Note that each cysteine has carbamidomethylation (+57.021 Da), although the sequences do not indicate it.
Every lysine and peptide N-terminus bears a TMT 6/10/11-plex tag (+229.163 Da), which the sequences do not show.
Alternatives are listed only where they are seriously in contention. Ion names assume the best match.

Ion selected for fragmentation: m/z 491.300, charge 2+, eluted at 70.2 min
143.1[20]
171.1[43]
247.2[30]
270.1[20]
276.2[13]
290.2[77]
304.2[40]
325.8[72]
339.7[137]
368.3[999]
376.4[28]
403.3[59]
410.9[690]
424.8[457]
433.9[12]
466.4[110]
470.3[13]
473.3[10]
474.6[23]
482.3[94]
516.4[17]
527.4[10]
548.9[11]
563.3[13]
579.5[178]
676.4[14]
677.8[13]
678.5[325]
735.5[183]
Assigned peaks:
y2: 247.2
y3: 304.2
b4++: 339.7
b5++: 368.3
y4: 403.3
b6++: 424.8
b2: 466.4
p-H2O++: 482.3
b3: 579.5
b4: 678.5
b5: 735.5
Proposed peptides:
  VHLVGID: 0.99
Molecular formula: C42[13C]4H77N10[15N]O12
Intensity explained: 70%
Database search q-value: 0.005
Peptide ends: one end was not made by the enzyme
Order not fixed by the main ion series: V1-H2

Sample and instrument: The sample was taken from Homo sapiens. Sample conditions: run type: fraction series; strain: Jurkat; material: cells; health: T-cell acute lymphoblastic leukemia cell line; time: 4 hours; tmt channels: vehicle (DMSO) x3, ALV1 1 µM, ALV2 1 µM; fraction: 11. The protein sample was treated with trypsin for digestion. Fragmentation: CID; instrument: Orbitrap Fusion Lumos. Low-resolution MS/MS; allow 0.5 m/z on fragment masses.